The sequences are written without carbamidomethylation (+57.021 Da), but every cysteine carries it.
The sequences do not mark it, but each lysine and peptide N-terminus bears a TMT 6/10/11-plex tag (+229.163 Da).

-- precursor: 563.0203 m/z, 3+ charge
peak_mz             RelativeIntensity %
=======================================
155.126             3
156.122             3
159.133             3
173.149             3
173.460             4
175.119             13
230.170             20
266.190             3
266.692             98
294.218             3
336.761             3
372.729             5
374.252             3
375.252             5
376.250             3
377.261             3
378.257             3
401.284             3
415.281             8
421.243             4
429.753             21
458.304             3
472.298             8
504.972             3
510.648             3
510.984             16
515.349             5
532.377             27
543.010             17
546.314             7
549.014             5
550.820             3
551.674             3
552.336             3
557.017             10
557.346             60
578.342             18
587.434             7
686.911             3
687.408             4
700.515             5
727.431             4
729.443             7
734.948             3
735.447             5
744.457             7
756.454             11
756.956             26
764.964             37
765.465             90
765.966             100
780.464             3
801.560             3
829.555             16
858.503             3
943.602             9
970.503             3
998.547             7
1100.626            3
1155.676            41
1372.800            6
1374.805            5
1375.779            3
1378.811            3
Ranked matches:
  KLENPDKR (confident, 99%)
PTMs: only the fixed ones
Chemical formula: C66[13C]12H134N17[15N]3O20
Calculated mass: 1686.0397 Da
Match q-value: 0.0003
Order not shown by the fragments: P5-D6
Peaks accounted for: 175.119 -> y1; 230.170 -> tag ion; 266.692 -> y2 2+; 294.218 -> b1 2+; 372.729 -> y4 2+; 415.281 -> b3 2+; 421.243 -> y5-NH3 2+; 429.753 -> y5 2+; 472.298 -> b4 2+; 515.349 -> y2-NH3; 532.377 -> y2; 550.820 -> y7 2+; 557.017 -> precursor-H2O 3+; 557.346 -> precursor-NH3 3+; 578.342 -> b6 2+; 587.434 -> b1; 700.515 -> b2; 727.431 -> y4-NH3; 744.457 -> y4; 801.560 -> a3; 829.555 -> b3; 858.503 -> y5; 943.602 -> b4; 1100.626 -> y7; 1155.676 -> b6

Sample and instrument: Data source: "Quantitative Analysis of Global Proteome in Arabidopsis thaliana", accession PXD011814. In terms of species, the sample is from Arabidopsis thaliana. Quantitative proteomics of Arabidopsis thaliana seedlings comparing the gr1 mutant with wild type. Samples were TMT 6-plex labelled, pooled and fractionated by high pH reverse-phase HPLC, so each run is one fraction of the mixed sample. Sample conditions: material: seedling. The digestion used trypsin. Fragmentation was carried out by HCD, with Q Exactive as the instrument.